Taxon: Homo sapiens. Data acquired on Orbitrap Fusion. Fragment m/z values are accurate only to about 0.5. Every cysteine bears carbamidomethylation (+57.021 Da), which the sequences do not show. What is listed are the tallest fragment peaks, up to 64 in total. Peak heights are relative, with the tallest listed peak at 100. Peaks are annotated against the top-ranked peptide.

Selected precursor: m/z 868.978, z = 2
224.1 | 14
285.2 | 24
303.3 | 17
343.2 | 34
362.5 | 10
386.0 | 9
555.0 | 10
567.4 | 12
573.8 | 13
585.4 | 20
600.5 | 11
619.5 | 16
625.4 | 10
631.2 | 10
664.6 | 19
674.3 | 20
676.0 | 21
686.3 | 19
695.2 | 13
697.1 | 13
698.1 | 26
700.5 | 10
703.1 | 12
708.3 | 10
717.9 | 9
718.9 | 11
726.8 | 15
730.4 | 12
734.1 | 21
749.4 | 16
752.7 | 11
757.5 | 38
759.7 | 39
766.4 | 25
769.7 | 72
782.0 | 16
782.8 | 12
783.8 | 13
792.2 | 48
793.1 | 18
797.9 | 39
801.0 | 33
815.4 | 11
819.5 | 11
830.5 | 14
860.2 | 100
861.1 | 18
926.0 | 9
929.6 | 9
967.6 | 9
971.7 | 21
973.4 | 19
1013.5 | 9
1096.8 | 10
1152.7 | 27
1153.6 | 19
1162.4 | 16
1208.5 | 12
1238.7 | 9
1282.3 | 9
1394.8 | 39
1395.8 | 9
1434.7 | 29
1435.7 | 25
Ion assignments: 303.3 = b2, 343.2 = y3, 585.4 = y5, 700.5 = y6, 717.9 = y13++, 749.4 = b6-NH3, 766.4 = b6, 792.2 = b14++ or y14-H2O++, 801.0 = y14++, 860.2 = prec-H2O++, 1152.7 = b10, 1153.6 = b10 13C, 1394.8 = b12, 1395.8 = b12 13C, 1434.7 = y13, 1435.7 = y13 13C
Ranking:
1) K[Label:13C(6)15N(2)]R[Label:13C(6)15N(4)]PETK[Label:13C(6)15N(2)]PSSDLETSK[Label:13C(6)15N(2)] | high, 99%
Calculated monoisotopic mass: 1735.9406 Da
Matched intensity: 36%
Bonds covered: 6 of 14
Order taken from the database: P3-K6, P7-S9, L11-E12, T13-K15